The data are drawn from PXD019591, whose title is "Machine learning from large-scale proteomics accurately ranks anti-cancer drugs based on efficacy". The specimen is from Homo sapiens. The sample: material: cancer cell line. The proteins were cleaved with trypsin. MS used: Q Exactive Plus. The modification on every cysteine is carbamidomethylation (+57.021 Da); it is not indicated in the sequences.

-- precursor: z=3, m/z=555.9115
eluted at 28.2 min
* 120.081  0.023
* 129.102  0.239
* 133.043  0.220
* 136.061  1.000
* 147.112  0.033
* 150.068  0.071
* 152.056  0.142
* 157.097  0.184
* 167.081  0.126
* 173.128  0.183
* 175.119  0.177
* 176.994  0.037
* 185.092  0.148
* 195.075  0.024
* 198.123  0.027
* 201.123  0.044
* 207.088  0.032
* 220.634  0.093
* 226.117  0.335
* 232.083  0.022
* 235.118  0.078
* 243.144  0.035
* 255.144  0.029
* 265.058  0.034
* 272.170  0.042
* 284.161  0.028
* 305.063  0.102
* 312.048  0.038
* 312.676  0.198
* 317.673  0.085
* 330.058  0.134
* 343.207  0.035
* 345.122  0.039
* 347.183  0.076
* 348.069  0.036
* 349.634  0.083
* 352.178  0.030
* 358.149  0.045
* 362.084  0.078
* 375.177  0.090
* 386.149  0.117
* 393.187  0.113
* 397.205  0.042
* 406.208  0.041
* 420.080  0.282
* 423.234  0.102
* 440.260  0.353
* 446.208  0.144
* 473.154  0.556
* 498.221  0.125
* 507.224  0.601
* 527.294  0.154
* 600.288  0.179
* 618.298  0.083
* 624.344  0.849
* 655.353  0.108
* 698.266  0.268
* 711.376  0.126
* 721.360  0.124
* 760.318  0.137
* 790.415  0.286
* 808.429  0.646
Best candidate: HS(+79.97)PAPQCPSPSPPAR [98%]
Mods: phosphorylation on S2
Molecular formula: C67H105N22O24PS
Theoretical neutral mass: 1664.7130 Da
Source protein: TANK-binding kinase 1-binding protein 1 (TBKBP1, A7MCY6)
Location: 341-355
Fragment annotation: 624.344 y6 | 808.429 y8 | 473.154 b4 | 440.260 y4 | 226.117 int PQ | 790.415 y8-H2O | 698.266 b6 | 133.043 Imm-C(cam) | 312.676 y6++ | 157.097 int PS-CO | 600.288 b6-H3PO4 | 175.119 y1 | 527.294 y5 | 185.092 int PS | 760.318 b7-H3PO4 | 167.081 int PS-H2O | 711.376 y7 | 386.149 int PQC | 423.234 y4-NH3 | 305.063 b2 | 220.634 y4++ | 375.177 b4-H3PO4 | 349.634 b6++ | 347.183 y7-H2O++ | 345.122 int CPS | 343.207 y3 | 265.058 int S(+79.97)P | 207.088 b2-H3PO4 | 255.144 y5-H2O++ | 198.123 int PQ-CO